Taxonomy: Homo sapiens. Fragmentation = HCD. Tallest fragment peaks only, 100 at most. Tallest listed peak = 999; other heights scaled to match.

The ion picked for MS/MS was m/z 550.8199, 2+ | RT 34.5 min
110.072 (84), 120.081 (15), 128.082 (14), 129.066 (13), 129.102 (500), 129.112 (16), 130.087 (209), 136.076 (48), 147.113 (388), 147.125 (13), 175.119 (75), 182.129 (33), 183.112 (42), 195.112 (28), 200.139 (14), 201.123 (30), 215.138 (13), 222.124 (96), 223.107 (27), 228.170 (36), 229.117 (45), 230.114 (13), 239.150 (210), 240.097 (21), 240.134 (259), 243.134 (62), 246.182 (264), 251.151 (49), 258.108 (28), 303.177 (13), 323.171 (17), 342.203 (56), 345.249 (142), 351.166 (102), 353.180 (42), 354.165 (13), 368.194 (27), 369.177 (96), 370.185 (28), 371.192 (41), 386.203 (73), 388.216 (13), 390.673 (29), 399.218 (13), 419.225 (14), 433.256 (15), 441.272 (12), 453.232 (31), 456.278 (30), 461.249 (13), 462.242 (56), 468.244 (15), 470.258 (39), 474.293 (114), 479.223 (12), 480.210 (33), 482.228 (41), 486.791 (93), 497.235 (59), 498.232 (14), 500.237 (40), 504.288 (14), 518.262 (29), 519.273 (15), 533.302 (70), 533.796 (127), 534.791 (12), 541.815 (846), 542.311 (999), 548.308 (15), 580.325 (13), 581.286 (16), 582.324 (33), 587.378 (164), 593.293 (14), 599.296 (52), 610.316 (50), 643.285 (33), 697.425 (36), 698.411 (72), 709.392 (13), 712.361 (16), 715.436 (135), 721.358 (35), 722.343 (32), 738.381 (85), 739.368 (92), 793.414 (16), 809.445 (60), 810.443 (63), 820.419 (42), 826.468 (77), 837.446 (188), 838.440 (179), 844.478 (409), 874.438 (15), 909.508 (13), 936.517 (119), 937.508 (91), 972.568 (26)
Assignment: QKEQLEVVK, very strong
Modifications: none
Chemical formula: C48H85N13O16
Intensity explained: 77%
From protein: Fanconi anemia group M protein (FANCM, Q8IYD8)
Position in protein: 522-530
Neutral mass: 1099.625 Da
Stretches of unproven order: none
Ions assigned:
mz,ion
129.102,y1-H2O
130.087,y1-NH3
147.113,y1
201.123,internal-EV-CO
215.138,internal-LE-CO
228.170,y2-H2O
229.117,internal-EV
230.114,internal-EQ-CO
239.150,b2-H2O
240.097,internal-EQ-H2O
240.134,b2-NH3
243.134,internal-LE
246.182,y2
258.108,internal-EQ
342.203,internal-LEV
345.249,y3
353.180,internal-EQL-H2O
368.194,b3-H2O
369.177,b3-NH3
370.185,b6-NH3(2+)
371.192,internal-EQL
386.203,b3
419.225,b7-H2O(2+)
441.272,internal-LEVV
456.278,y4-H2O
470.258,internal-QLEV
474.293,y4
486.791,y8(2+)
497.235,b4-NH3
500.237,internal-EQLE
541.815,prec-H2O(2+)
542.311,prec-NH3(2+)
587.378,y5
610.316,b5-NH3
697.425,y6-H2O
698.411,y6-NH3
715.436,y6
738.381,b6-H2O
739.368,b6-NH3
826.468,y7-H2O
837.446,b7-H2O
844.478,y7
936.517,b8-H2O
937.508,b8-NH3
972.568,y8